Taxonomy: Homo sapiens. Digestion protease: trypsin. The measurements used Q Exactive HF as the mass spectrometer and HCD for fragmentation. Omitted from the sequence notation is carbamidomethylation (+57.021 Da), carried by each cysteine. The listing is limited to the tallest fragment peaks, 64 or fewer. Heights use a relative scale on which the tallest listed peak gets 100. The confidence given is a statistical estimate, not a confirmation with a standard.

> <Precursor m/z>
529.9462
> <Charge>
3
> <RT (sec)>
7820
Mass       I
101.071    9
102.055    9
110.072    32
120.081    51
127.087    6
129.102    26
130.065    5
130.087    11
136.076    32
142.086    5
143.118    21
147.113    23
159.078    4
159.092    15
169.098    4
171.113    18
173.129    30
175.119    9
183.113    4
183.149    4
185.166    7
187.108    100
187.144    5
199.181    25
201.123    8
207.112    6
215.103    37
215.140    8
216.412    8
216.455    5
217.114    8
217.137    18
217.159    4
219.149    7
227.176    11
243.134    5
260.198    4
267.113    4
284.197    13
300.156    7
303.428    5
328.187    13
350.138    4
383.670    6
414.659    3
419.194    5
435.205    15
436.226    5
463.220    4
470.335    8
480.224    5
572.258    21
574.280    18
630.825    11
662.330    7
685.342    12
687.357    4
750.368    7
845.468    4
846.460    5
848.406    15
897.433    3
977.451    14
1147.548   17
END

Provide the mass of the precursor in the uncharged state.
With 1.00728 as the proton mass, (m/z − 1.00728) × 3 = 1586.817 Da.

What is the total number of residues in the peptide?
Residue count: 13.

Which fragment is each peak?
101.071 immonium Q | 102.055 immonium E | 110.072 immonium H | 129.102 y1-H2O+ | 130.087 y1-NH3+ | 136.076 immonium Y | 143.118 int(LG-CO) | 147.113 y1+ | 171.113 int(LG) | 187.108 a2+ | 199.181 int(IL-CO) | 215.103 b2+ | 215.140 int(LE-CO) | 227.176 int(IL) | 243.134 int(LE) | 284.197 int(ILG) | 300.156 int(GLE) | 328.187 b3+ | 435.205 y3+ | 463.220 int(GLEY) | 480.224 y7-H2O++ | 572.258 y4+ | 574.280 y9++ | 630.825 y10++ | 685.342 y5+ | 687.357 y11++ | 848.406 y6+ | 977.451 y7+ | 1147.548 y9+

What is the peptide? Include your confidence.
DVILGLEYLHCQK (confidence 99%)